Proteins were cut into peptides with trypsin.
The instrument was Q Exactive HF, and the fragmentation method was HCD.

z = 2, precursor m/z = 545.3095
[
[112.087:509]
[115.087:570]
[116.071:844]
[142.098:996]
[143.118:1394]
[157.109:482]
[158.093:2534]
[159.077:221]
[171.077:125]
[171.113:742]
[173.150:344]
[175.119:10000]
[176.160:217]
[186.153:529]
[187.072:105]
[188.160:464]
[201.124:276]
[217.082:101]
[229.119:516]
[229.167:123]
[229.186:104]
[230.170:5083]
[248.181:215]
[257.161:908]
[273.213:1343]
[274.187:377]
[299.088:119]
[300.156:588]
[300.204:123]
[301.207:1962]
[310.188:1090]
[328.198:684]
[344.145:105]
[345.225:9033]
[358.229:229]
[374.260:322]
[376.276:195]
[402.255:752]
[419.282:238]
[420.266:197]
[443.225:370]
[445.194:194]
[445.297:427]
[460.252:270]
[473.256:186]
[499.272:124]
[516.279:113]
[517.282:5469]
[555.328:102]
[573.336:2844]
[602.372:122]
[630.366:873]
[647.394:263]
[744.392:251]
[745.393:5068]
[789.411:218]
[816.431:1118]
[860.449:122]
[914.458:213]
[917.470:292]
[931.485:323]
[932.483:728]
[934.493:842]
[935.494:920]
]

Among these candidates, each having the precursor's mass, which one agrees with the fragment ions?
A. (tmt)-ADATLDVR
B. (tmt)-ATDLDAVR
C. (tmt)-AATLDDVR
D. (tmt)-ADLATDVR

Which one? B, (tmt)-ATDLDAVR. How many b and y ions does each candidate match? 5 for A, 12 for B, 5 for C and 5 for D.

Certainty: 99%
Fragment annotation:
* 175.12 = y1
* 274.19 = y2
* 345.23 = y3
* 460.25 = y4
* 573.34 = y5
* 789.41 = y7
* 301.21 = b1
* 402.26 = b2
* 517.28 = b3
* 630.37 = b4
* 745.39 = b5
* 816.43 = b6
* 157.11 = y1-H2O
* 158.09 = y1-NH3
* 257.16 = y2-NH3
* 328.20 = y3-NH3
* 443.23 = y4-NH3
* 555.33 = y5-H2O
* 499.27 = b3-H2O
* 273.21 = a1
* 374.26 = a2
* 602.37 = a4
* 143.12 = int. AV-CO
* 159.08 = int. DA-CO
* 171.11 = int. AV
* 187.07 = int. DA
* 201.12 = int. DL-CO
* 217.08 = int. TD
* 229.12 = int. DL
* 300.16 = int. LDA
* 344.15 = int. DLD
* 445.19 = int. TDLD
* 112.09 = imm. R-NH3
* 230.17 = whole tag